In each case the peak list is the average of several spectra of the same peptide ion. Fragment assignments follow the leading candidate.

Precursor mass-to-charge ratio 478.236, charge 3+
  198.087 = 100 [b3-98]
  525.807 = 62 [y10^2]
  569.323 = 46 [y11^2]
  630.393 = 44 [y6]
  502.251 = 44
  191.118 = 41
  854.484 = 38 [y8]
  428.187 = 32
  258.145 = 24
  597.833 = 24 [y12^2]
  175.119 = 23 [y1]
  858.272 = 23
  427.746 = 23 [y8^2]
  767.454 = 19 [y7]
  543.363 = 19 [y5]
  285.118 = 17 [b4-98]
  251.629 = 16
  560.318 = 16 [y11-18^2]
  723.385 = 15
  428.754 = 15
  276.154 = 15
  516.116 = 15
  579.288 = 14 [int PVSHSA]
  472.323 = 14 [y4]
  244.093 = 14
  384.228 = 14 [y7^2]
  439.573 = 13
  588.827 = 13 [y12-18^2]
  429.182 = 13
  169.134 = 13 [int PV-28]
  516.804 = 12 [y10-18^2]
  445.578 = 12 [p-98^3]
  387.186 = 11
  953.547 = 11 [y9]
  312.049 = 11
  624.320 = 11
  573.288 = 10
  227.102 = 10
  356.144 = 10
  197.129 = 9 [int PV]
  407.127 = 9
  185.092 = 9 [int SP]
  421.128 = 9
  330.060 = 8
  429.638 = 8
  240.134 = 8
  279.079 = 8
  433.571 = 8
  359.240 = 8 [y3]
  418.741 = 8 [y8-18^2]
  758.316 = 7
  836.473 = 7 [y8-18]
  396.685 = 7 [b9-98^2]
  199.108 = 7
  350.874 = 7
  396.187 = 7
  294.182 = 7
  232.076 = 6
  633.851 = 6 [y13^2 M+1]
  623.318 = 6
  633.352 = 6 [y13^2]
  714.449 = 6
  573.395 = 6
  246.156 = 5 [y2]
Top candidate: S[Phospho]AGSPVSHSALIAR
Chance of being right: 75%
Also possible: SAGS[Phospho]PVSHSALIAR - 25%
The site of the modification is ambiguous.
From protein: PEP-dependent dihydroxyacetone kinase, phosphoryl donor subunit DhaM (dhaM, P37349)

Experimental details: Organism of origin: Escherichia coli. Tandem mass spectra were obtained by HCD.